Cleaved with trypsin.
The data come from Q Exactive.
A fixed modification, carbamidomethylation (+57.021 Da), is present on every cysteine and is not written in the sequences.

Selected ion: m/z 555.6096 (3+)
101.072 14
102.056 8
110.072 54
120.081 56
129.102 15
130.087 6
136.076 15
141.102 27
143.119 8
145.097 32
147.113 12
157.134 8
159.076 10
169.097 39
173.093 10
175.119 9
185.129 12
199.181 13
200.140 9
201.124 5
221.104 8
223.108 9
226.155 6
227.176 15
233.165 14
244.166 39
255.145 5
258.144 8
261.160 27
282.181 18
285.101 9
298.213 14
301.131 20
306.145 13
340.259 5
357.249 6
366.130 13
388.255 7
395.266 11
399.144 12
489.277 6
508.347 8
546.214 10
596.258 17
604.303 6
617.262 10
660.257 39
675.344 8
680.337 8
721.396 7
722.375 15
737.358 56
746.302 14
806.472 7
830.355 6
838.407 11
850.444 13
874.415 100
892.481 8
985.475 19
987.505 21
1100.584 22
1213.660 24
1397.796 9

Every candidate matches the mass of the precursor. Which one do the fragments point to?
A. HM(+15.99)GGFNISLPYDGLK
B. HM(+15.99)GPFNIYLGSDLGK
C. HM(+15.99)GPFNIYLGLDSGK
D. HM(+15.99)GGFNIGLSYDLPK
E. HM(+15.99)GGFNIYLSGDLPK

Candidate D, HM(+15.99)GGFNIGLSYDLPK. Matched b and y ions: 6 for A, 2 for B, 2 for C, 10 for D and 8 for E.

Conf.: confident, 99%
Fragment assignments:
* 110.072 = immonium H
* 120.081 = immonium F
* 129.102 = y1-18
* 130.087 = y1-17
* 136.076 = immonium Y
* 147.113 = y1
* 221.104 = b2-64
* 226.155 = y2-18
* 244.166 = y2
* 258.144 = internal-GLS
* 285.101 = b2
* 357.249 = y3
* 366.130 = internal-SYD
* 399.144 = b4
* 546.214 = b5
* 596.258 = b6-64
* 660.257 = b6
* 722.375 = y6
* 830.355 = b8
* 892.481 = y8
Likely interfering peptide: TAPAILLIHGYTGSPR (3+), giving b2 173.093, y1 175.119, y6 680.337, y7 737.358, y8 874.415, y9 987.505, y10 1100.584, y13 1397.796